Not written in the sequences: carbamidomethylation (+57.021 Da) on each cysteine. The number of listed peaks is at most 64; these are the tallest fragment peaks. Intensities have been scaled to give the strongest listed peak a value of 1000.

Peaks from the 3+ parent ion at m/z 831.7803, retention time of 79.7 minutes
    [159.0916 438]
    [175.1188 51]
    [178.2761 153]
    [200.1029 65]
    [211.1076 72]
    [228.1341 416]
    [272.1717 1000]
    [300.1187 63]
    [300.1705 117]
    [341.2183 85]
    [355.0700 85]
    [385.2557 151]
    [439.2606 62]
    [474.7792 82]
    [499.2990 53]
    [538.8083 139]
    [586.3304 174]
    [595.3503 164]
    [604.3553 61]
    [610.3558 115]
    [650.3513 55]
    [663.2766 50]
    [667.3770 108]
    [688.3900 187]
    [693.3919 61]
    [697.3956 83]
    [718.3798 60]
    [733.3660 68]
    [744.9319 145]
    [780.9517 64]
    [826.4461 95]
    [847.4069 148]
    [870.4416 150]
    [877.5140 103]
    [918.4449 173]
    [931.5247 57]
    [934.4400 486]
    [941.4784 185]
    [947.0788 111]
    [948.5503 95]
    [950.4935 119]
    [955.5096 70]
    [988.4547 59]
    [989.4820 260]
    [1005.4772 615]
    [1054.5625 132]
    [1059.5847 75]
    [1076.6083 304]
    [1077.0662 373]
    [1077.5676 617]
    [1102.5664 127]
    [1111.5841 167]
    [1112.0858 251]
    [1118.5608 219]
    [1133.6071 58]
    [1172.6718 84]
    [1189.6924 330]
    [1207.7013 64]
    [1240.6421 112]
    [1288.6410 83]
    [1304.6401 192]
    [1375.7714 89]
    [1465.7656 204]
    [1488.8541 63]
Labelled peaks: 693.3919 y6, 950.4935 y8, 1465.7656 y13, 1077.0662 y19²⁺, 718.3798 y19³⁺, 1133.6071 y20²⁺, 228.1341 b2, 341.2183 b3, 211.1076 b2-NH3, 1077.5676 y19²⁺ iso1
Putative peptide: LNLPSDLFKPFATVQEAQLSFK
Conf.: 0.60

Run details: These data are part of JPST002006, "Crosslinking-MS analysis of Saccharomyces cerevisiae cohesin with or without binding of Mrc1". Species: Saccharomyces cerevisiae. Sample details: material: purified proteins (cohesin, Tof1-Csm3, Chl1); treatment: with Mrc1; extract: size exclusion chromatography crosslink enrichment; fraction: SEC fraction 7. Proteins were proteolysed with trypsin. Analysis was carried out on Orbitrap Fusion Lumos.